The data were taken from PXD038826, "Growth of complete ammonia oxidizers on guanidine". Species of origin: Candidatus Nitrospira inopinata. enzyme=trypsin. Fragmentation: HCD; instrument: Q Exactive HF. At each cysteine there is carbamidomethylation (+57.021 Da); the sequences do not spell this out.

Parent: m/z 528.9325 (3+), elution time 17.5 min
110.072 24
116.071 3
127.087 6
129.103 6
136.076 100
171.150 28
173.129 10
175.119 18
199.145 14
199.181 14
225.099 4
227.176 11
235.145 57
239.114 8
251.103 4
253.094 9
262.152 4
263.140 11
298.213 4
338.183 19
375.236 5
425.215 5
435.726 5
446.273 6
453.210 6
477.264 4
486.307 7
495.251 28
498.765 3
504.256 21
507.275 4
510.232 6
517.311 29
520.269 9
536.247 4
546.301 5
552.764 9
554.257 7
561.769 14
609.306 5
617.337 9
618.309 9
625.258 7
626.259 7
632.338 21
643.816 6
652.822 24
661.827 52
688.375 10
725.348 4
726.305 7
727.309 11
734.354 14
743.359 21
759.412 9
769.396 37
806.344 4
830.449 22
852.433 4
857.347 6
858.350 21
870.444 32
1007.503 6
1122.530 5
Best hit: VYSLDHTHDAALSR, secure, 99%
Elemental formula: C68H105N21O23 | Calculated monoisotopic mass: 1583.7692 Da | Mass error: +4.1 ppm | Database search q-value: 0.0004 | Precursor neutral mass: 1583.776 Da | Residues the ladder does not order: none
Peak identities: 175.119 -> y1 +R | 262.152 -> y2 +S | 375.236 -> y3 +L | 446.273 -> y4 +A | 517.311 -> y5 +A | 632.338 -> y6 +D | 769.396 -> y7 +H | 870.444 -> y8 +T | 435.726 -> y8^2+ | 1007.503 -> y9 +H | 504.256 -> y9^2+ | 1122.530 -> y10 +D | 561.769 -> y10^2+ | 618.309 -> y11^2+ +L | 661.827 -> y12^2+ +S | 743.359 -> y13^2+ +Y | 263.140 -> b2 +VY | 852.433 -> y8-H2O | 495.251 -> y9-H2O^2+ | 552.764 -> y10-H2O^2+ | 609.306 -> y11-H2O^2+ | 652.822 -> y12-H2O^2+ | 734.354 -> y13-H2O^2+ | 235.145 -> a2 | 225.099 -> DH-CO internal | 239.114 -> HT internal | 251.103 -> YS internal | 253.094 -> DH internal | 453.210 -> SLDH internal | 110.072 -> immonium H | 136.076 -> immonium Y